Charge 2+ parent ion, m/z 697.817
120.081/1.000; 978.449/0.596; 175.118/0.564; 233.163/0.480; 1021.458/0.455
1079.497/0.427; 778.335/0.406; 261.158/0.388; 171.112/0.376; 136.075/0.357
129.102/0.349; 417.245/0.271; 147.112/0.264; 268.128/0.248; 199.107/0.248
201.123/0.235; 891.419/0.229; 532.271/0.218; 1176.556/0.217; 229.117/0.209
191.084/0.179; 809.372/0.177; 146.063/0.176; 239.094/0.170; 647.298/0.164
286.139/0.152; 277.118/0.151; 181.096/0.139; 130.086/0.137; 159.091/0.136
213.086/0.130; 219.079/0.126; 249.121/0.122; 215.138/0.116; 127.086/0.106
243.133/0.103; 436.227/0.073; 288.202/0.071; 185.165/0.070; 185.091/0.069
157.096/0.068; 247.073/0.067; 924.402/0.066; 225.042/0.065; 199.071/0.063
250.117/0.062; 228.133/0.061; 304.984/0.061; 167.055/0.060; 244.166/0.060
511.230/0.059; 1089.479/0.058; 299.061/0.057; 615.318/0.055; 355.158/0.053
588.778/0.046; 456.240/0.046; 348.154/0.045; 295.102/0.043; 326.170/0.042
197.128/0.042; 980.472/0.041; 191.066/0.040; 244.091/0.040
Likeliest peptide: MSPTSLMDDIER (confidence 99%)
Modified residues: none | Monoisotopic mass: 1393.6218 Da | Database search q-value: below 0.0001 | Residues the ladder does not order: M1-S2, I10-E11
Peak identities: 978.449 [y8]; 175.118 [y1]; 1079.497 [y9]; 778.335 [y6]; 417.245 [y3]; 268.128 [int. SPT-H2O]; 891.419 [y7]; 532.271 [y4]; 1176.556 [y10]; 191.084 [a2]; 647.298 [y5]; 286.139 [int. SPT]; 219.079 [b2]; 588.778 [y10²⁺]

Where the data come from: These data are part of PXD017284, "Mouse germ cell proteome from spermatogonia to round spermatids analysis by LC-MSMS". Origin (species): Mus musculus. Sample conditions: material: male germ cells; fraction: fraction 1. The peptides come from proteins digested with trypsin. Instrument: Q Exactive HF; fragmentation: HCD.